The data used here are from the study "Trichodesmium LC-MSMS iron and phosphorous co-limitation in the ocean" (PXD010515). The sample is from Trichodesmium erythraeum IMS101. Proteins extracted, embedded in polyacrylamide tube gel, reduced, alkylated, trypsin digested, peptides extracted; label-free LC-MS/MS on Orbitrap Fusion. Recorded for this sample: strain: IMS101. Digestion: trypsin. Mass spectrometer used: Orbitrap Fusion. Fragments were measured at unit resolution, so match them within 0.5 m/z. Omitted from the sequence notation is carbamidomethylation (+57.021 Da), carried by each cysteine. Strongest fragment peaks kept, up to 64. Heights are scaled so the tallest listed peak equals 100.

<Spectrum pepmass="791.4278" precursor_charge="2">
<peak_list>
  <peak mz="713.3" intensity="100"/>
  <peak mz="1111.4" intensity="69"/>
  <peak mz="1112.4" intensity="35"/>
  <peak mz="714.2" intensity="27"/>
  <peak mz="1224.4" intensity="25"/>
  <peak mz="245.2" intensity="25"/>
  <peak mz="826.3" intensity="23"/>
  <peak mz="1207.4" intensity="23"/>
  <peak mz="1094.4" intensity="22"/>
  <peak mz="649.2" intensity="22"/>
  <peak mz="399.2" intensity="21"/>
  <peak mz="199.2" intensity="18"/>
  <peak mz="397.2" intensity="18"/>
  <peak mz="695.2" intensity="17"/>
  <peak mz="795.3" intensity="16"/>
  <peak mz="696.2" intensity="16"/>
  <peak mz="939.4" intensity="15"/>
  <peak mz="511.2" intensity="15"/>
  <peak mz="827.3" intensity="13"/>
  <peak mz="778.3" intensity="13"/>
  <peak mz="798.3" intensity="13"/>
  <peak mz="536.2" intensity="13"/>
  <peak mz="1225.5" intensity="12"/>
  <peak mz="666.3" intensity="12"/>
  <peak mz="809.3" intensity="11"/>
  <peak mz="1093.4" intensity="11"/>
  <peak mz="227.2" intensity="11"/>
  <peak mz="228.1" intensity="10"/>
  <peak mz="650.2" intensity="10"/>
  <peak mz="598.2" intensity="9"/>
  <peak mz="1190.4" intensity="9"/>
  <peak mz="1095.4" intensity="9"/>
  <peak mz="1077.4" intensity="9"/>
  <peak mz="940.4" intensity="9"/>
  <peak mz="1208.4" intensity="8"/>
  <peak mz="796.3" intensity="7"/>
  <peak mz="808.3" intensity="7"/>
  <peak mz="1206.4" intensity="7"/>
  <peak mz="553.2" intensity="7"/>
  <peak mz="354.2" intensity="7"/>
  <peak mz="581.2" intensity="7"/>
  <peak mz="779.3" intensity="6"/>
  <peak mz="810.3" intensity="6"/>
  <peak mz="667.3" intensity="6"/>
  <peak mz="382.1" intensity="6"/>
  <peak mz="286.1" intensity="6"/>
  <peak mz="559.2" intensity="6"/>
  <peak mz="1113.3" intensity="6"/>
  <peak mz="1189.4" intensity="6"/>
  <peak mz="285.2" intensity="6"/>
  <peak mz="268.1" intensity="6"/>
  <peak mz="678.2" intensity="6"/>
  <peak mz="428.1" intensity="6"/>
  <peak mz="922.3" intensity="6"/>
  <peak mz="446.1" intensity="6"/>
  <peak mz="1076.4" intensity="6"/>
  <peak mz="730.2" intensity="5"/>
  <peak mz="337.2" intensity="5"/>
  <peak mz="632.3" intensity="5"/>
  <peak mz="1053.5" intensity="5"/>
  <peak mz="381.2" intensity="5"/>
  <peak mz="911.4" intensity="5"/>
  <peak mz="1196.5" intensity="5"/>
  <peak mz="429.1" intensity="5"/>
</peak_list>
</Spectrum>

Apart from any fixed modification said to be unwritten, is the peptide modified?
No, nothing to report.

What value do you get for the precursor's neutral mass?
From (m/z − 1.00728) × 2 we get 1580.841 Da.

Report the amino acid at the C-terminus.
Leucine or isoleucine (L/I)

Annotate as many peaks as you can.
{"245.2": "y2 +II", "285.2": "b3 +LNG", "399.2": "b4 +N", "553.2": "b6 +PG", "666.3": "b7 +L", "795.3": "b8 +E", "1111.4": "b11 +NSD", "1224.4": "b12 +I", "227.2": "y2-H2O", "268.1": "b3-NH3", "381.2": "b4-H2O", "382.1": "b4-NH3", "536.2": "b6-NH3", "649.2": "b7-NH3", "778.3": "b8-NH3", "1093.4": "b11-H2O", "1094.4": "b11-NH3", "1206.4": "b12-H2O", "1207.4": "b12-NH3", "1196.5": "a12", "650.2": "b7-NH3 13C", "667.3": "b7 13C", "779.3": "b8-NH3 13C", "796.3": "b8 13C", "1095.4": "b11-NH3 13C", "1112.4": "b11 13C", "1208.4": "b12-NH3 13C", "1225.5": "b12 13C"}

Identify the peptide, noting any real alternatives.
LNGNPGLENSDILII
Assignment confidence: confident

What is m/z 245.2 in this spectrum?
The signal at m/z 245.2 corresponds to y2, namely the last 2 residues (II), charge 1+.